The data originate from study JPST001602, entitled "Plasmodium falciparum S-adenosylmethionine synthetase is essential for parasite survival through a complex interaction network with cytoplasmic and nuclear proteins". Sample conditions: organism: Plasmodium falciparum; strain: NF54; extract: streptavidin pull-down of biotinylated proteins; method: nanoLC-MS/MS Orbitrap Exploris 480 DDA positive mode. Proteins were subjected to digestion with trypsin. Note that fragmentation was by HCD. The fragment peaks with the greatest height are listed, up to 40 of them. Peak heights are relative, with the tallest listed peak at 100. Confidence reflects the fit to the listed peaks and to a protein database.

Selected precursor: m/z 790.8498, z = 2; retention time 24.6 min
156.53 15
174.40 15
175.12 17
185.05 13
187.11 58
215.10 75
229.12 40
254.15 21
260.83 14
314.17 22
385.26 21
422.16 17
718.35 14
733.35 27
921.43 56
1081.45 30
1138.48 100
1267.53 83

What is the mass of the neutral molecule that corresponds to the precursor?
1579.685 Da, which is the difference m/z − 1.00728 multiplied by 2.

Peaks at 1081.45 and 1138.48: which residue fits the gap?
For a gap of 57.03, the match is glycine (G), with residue mass 57.02.

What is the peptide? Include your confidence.
DVVEGC(cam)STGMC(cam)PLR, probability 99%

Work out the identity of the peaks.
175.12 = y1+; 187.11 = a2+; 215.10 = b2+; 229.12 = int VE; 314.17 = b3+; 385.26 = y3+; 733.35 = y6+; 921.43 = y8+; 1081.45 = y9+; 1138.48 = y10+; 1267.53 = y11+

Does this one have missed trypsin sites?
The peptide contains none.

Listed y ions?
y1, y3, y6, y8, y9, y10 and y11.

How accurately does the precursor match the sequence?
We calculate m/z 790.8469, so the error is +3.6 ppm.